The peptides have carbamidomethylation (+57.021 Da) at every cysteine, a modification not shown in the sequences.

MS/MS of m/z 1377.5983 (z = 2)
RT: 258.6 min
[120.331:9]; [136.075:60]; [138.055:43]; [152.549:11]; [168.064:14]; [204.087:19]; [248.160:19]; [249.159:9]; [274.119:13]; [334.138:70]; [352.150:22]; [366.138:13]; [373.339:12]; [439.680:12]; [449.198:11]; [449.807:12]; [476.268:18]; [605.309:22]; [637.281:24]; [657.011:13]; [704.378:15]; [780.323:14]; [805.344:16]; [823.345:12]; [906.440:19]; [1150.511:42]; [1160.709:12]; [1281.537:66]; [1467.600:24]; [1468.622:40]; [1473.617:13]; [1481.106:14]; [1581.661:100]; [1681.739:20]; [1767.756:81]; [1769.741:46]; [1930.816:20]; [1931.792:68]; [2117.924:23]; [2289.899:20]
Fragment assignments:
  1581.661 y13
  1767.756 y15
  334.138 b3-18
  1281.537 y11
  136.075 imm Y
  1150.511 y10
  1467.600 y12
  637.281 b6
  605.309 y5
  352.150 b3
  1930.816 y16
  248.160 y2
  906.440 y8
  476.268 y4
  805.344 b7-18
  704.378 y6
  823.345 b7
  449.198 YLGD internal
First choice: STYLGDWYSVNWMEDSDVEDLTK isolated at M+1 - 0.90
PTMs: none | Explained intensity: 59% | Bonds covered: 13 of 22 | Protein match: Legumain (LGMN, Q99538)

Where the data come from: Sample source (organism): Homo sapiens. Digestion of the proteins employed trypsin. Acquired with HCD fragmentation.